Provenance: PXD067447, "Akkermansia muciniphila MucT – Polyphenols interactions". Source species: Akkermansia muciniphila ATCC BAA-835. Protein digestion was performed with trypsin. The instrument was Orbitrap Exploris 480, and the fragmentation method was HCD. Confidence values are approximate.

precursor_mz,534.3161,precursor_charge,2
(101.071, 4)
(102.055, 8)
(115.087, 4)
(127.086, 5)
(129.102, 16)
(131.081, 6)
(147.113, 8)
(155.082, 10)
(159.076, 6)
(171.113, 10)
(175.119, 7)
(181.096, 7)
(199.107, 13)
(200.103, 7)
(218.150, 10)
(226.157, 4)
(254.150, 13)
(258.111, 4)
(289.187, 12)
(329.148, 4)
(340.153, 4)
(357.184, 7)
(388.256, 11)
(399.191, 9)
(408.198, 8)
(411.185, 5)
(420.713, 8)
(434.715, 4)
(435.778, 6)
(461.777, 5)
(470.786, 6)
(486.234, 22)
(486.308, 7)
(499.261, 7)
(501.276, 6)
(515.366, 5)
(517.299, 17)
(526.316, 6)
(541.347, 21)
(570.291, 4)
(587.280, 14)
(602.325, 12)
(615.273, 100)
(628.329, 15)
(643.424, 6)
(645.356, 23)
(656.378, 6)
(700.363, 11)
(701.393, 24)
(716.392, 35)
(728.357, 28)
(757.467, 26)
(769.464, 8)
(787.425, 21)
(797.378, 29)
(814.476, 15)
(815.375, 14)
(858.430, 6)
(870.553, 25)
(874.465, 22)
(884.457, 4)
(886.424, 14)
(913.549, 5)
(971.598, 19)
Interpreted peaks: 175.119 is y(1) | 501.276 is y(4) | 602.325 is y(5) | 701.393 is y(6) | 814.476 is y(7) | 913.549 is y(8) | 155.082 is b(2) | 254.150 is b(3) | 127.086 is a(2) | 226.157 is a(3) | 101.071 is immonium Q
Candidates, best first:
1. GPVIVTPTQR - fairly confident, 90%
PTMs: none; Precursor error: +3.9 ppm; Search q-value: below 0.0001; From protein: Sulfatase-modifying factor enzyme domain-containing protein (Amuc_1078, B2UR19); Protein positions: 60-69; Protein's organism: Akkermansia muciniphila
Probable second peptide in the scan: PTINQLVRK (2+, m/z 534.83): 147.113 is y(1) | 199.107 is b(2) | 515.366 is y(4) | 643.424 is y(5) | 757.467 is y(6) | 870.553 is y(7) | 971.598 is y(8)